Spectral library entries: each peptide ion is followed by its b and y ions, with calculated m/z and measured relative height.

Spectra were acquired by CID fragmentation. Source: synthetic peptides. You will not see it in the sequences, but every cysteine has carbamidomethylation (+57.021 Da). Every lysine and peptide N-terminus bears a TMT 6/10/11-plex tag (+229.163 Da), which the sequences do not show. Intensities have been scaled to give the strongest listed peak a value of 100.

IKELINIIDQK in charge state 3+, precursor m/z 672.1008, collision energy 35
Mz=343.254 i=2 assignment=b1
Mz=350.760 i=2 assignment=b2(2+)
Mz=376.276 i=11 assignment=y1
Mz=415.281 i=40 assignment=b3(2+)
Mz=471.823 i=32 assignment=b4(2+)
Mz=504.334 i=60 assignment=y2
Mz=528.365 i=29 assignment=b5(2+)
Mz=536.832 i=2 assignment=y7(2+)
Mz=585.387 i=100 assignment=b6(2+)
Mz=619.361 i=53 assignment=y3
Mz=641.929 i=98 assignment=b7(2+)
Mz=698.471 i=34 assignment=b8(2+)
Mz=732.445 i=46 assignment=y4
Mz=755.984 i=91 assignment=b9(2+)
Mz=820.013 i=6 assignment=b10(2+)
Mz=829.555 i=4 assignment=b3
Mz=836.524 i=7 assignment=y10(2+)
Mz=845.529 i=11 assignment=y5
Mz=942.639 i=5 assignment=b4
Mz=959.572 i=19 assignment=y6
Mz=1055.723 i=6 assignment=b5
Mz=1072.656 i=5 assignment=y7
Mz=1169.766 i=4 assignment=b6
Mz=1185.740 i=3 assignment=y8
Mz=1282.850 i=2 assignment=b7
Mz=1510.961 i=1 assignment=b9

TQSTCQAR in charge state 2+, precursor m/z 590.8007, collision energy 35
Mz=175.119 i=28 assignment=y1
Mz=246.156 i=9 assignment=y2
Mz=267.626 i=2 assignment=y4(2+)
Mz=331.218 i=51 assignment=b1
Mz=361.666 i=2 assignment=y6(2+)
Mz=374.215 i=18 assignment=y3
Mz=459.276 i=60 assignment=b2
Mz=534.245 i=18 assignment=y4
Mz=546.308 i=44 assignment=b3
Mz=635.293 i=31 assignment=y5
Mz=647.356 i=65 assignment=b4
Mz=722.325 i=45 assignment=y6
Mz=807.387 i=42 assignment=b5
Mz=850.384 i=84 assignment=y7
Mz=935.445 i=93 assignment=b6
Mz=1006.482 i=100 assignment=b7

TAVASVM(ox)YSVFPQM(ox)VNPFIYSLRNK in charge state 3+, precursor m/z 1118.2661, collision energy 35
Mz=501.323 i=11 assignment=b3
Mz=572.361 i=22 assignment=b4
Mz=659.393 i=11 assignment=b5
Mz=683.906 i=22 assignment=y9(2+)
Mz=740.927 i=22 assignment=y10(2+)
Mz=758.461 i=22 assignment=b6
Mz=759.504 i=11 assignment=y4
Mz=905.496 i=11 assignment=b7
Mz=976.535 i=100 assignment=y14(2+)
Mz=1009.599 i=22 assignment=y6
Mz=1050.069 i=56 assignment=y15(2+)
Mz=1068.560 i=22 assignment=b8
Mz=1099.603 i=22 assignment=y16(2+)
Mz=1224.651 i=11 assignment=y18(2+)
Mz=1254.660 i=11 assignment=b10
Mz=1298.169 i=22 assignment=y19(2+)
Mz=1366.804 i=33 assignment=y9
Mz=1401.729 i=56 assignment=b11
Mz=1426.737 i=22 assignment=y22(2+)
Mz=1480.847 i=22 assignment=y10
Mz=1952.062 i=22 assignment=y14

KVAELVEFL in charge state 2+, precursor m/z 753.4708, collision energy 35
Mz=279.170 i=1 assignment=y2
Mz=443.792 i=12 assignment=b4(2+)
Mz=500.334 i=22 assignment=b5(2+)
Mz=549.868 i=33 assignment=b6(2+)
Mz=587.428 i=2 assignment=b1
Mz=614.389 i=100 assignment=b7(2+)
Mz=686.497 i=2 assignment=b2
Mz=687.924 i=53 assignment=b8(2+)
Mz=886.576 i=3 assignment=b4
Mz=999.660 i=5 assignment=b5
Mz=1098.729 i=8 assignment=b6
Mz=1227.771 i=5 assignment=b7

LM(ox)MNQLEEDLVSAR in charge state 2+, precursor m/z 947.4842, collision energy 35
Mz=545.341 i=100 assignment=y5
Mz=660.367 i=17 assignment=y6
Mz=789.410 i=17 assignment=y7
Mz=1349.628 i=50 assignment=b9

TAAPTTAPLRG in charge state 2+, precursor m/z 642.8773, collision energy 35
Mz=232.140 i=1 assignment=y2
Mz=331.218 i=21 assignment=b1
Mz=358.208 i=4 assignment=y7(2+)
Mz=402.255 i=43 assignment=b2
Mz=442.277 i=12 assignment=y4
Mz=473.292 i=70 assignment=b3
Mz=513.314 i=8 assignment=y5
Mz=570.345 i=2 assignment=b4
Mz=605.361 i=47 assignment=b10(2+)
Mz=614.362 i=23 assignment=y6
Mz=671.393 i=6 assignment=b5
Mz=715.410 i=4 assignment=y7
Mz=772.440 i=17 assignment=b6
Mz=812.462 i=100 assignment=y8
Mz=843.477 i=52 assignment=b7
Mz=883.500 i=34 assignment=y9
Mz=954.537 i=42 assignment=y10
Mz=1053.614 i=4 assignment=b9

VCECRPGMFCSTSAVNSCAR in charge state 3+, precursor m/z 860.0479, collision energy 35
Mz=329.239 i=11 assignment=b1
Mz=389.187 i=2 assignment=y7(2+)
Mz=406.187 i=2 assignment=y3
Mz=467.725 i=13 assignment=b5(2+)
Mz=489.269 i=10 assignment=b2
Mz=493.219 i=4 assignment=y4
Mz=516.252 i=2 assignment=b6(2+)
Mz=544.763 i=2 assignment=b7(2+)
Mz=606.758 i=2 assignment=y11(2+)
Mz=607.262 i=12 assignment=y5
Mz=610.283 i=7 assignment=b8(2+)
Mz=618.312 i=35 assignment=b3
Mz=683.817 i=9 assignment=b9(2+)
Mz=706.330 i=12 assignment=y6
Mz=763.832 i=15 assignment=b10(2+)
Mz=774.324 i=2 assignment=y14(2+)
Mz=777.367 i=17 assignment=y7
Mz=778.343 i=10 assignment=b4
Mz=807.348 i=12 assignment=b11(2+)
Mz=822.850 i=9 assignment=y15(2+)
Mz=864.399 i=3 assignment=y8
Mz=900.901 i=18 assignment=y16(2+)
Mz=934.444 i=5 assignment=b5
Mz=936.907 i=43 assignment=b14(2+)
Mz=965.447 i=18 assignment=y9
Mz=980.916 i=100 assignment=y17(2+)
Mz=986.441 i=32 assignment=b15(2+)
Mz=1043.462 i=27 assignment=b16(2+)
Mz=1045.437 i=9 assignment=y18(2+)
Mz=1052.479 i=23 assignment=y10
Mz=1086.978 i=8 assignment=b17(2+)
Mz=1088.518 i=3 assignment=b7
Mz=1125.453 i=65 assignment=y19(2+)
Mz=1166.994 i=12 assignment=b18(2+)
Mz=1202.512 i=37 assignment=b19(2+)
Mz=1212.510 i=97 assignment=y11
Mz=1219.558 i=2 assignment=b8
Mz=1359.578 i=8 assignment=y12
Mz=1490.619 i=2 assignment=y13
Mz=1547.640 i=2 assignment=y14
Mz=1644.693 i=13 assignment=y15

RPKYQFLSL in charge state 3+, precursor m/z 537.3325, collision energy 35
Mz=193.639 i=3 assignment=b1(2+)
Mz=219.134 i=18 assignment=y2
Mz=386.271 i=7 assignment=b1
Mz=420.795 i=5 assignment=b3(2+)
Mz=479.286 i=16 assignment=y4
Mz=502.326 i=13 assignment=b4(2+)
Mz=566.356 i=28 assignment=b5(2+)
Mz=639.890 i=95 assignment=b6(2+)
Mz=696.432 i=100 assignment=b7(2+)
Mz=739.948 i=61 assignment=b8(2+)
Mz=1224.719 i=2 assignment=y8